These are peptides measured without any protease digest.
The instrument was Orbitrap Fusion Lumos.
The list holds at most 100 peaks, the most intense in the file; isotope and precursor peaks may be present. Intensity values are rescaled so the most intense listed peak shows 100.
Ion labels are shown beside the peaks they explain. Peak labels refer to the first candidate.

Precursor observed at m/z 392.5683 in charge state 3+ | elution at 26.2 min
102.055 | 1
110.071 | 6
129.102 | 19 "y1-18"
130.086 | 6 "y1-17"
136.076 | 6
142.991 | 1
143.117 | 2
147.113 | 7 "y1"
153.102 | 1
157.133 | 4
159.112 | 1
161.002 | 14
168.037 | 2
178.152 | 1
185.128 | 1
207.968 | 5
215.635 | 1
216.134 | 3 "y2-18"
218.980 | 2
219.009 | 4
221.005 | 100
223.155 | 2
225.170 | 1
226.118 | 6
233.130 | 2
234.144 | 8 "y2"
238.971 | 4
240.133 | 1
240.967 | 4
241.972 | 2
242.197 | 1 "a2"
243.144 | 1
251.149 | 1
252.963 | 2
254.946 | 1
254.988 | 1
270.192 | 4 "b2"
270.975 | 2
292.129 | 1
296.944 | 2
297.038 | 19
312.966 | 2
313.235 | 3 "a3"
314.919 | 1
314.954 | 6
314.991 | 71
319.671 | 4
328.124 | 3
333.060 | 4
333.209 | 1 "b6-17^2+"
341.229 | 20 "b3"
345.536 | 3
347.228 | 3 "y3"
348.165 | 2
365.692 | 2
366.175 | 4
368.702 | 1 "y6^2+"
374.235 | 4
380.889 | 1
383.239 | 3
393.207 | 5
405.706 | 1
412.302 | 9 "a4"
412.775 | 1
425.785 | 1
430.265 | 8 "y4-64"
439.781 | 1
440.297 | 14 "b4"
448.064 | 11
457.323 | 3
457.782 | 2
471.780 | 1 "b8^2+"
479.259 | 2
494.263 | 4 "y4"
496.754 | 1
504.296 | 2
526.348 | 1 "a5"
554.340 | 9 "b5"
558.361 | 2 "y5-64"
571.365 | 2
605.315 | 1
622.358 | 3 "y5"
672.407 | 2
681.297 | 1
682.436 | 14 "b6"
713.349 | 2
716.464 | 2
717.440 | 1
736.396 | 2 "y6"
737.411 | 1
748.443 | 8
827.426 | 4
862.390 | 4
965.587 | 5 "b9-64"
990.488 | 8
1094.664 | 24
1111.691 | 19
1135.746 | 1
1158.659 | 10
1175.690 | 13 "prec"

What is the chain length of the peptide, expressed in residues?
10 residues.

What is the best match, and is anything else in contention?
RLAVNKM[+15.9949]ISK (99%)

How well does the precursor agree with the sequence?
Calculated m/z: 392.5691; error: -2.2 ppm.